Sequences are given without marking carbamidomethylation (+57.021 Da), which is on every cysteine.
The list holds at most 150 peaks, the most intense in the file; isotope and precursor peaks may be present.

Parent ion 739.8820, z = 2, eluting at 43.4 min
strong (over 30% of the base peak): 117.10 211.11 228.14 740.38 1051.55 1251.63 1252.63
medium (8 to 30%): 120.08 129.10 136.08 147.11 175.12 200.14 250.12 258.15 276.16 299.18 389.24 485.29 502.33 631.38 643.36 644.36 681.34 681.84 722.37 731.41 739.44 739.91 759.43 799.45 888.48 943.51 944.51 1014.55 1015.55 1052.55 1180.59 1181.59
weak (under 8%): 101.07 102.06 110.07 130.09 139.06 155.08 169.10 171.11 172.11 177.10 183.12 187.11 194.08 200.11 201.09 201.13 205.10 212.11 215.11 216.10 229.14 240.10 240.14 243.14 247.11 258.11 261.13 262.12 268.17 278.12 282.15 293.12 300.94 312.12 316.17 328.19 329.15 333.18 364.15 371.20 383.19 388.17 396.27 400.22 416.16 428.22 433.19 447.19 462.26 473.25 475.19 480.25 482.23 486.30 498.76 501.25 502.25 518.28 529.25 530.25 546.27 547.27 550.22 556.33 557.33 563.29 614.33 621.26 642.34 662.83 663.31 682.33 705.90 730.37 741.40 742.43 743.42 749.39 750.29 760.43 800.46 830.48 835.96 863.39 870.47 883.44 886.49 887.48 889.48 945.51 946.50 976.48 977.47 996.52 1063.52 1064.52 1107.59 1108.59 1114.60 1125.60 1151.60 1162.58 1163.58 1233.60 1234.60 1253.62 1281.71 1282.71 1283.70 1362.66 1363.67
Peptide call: VQAEYEQELLEK - 0.99
Modified residues: none
Calculated mass: 1477.7300 Da
Explained intensity: 50%
Cleavages seen: 10 of 11
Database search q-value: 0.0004
Source protein: Lipopolysaccharide assembly protein LapA domain-containing protein (RAK27_05810, A0AAW9JXE9)
Position in protein: 92-103
Organism: Carnobacterium maltaromaticum
Precursor neutral mass: 1477.749 Da
Peak annotations:
147.11 y1 +K
276.16 y2 +E
389.24 y3 +L
502.33 y4 +L
631.38 y5 +E
759.43 y6 +Q
888.48 y7 +E
1051.55 y8 +Y
1180.59 y9 +E
1251.63 y10 +A
228.14 b2 +VQ
299.18 b3 +A
428.22 b4 +E
129.10 y1-H2O
130.09 y1-NH3
258.15 y2-H2O
870.47 y7-H2O
1162.58 y9-H2O
1362.66 y11-NH3
681.34 y11-H2O^2
211.11 b2-NH3
282.15 b3-NH3
200.14 a2
172.11 internal-QA-CO
200.11 internal-QA
201.09 internal-AE
240.10 internal-EQ-H2O
243.14 internal-EL
258.11 internal-EQ
293.12 internal-EY
329.15 internal-QAE
364.15 internal-AEY
371.20 internal-QEL
550.22 internal-EYEQ
101.07 imm Q
102.06 imm E
136.08 imm Y
229.14 b2+i
681.84 y11-H2O^2+i
760.43 y6+i
889.48 y7+i
1052.55 y8+i
1163.58 y9-H2O+i
1181.59 y9+i
1252.63 y10+i
1363.67 y11-NH3+i
Likely interfering peptide: FGGGNILM(+15.99)KPAVAGSGVSAGGPVR [z=3] - y1 175.12, b2 205.10, b3 262.12, b5 433.19, y5 485.29, b6 546.27, y6 556.33, y7 643.36, y8 742.43, y9 799.45, y10 886.49, y11 943.51, y12 1014.55, y15 1281.71

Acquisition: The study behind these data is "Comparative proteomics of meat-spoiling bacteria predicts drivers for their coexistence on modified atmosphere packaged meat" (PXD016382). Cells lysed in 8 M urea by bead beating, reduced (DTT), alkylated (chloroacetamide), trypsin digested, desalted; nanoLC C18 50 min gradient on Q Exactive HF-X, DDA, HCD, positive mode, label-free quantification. Experimental condition: material: bacterial cells; medium: meat simulation medium; time: exponential growth phase. Peptides were produced with trypsin as the protease. Run on Q Exactive HF-X, fragmented with HCD.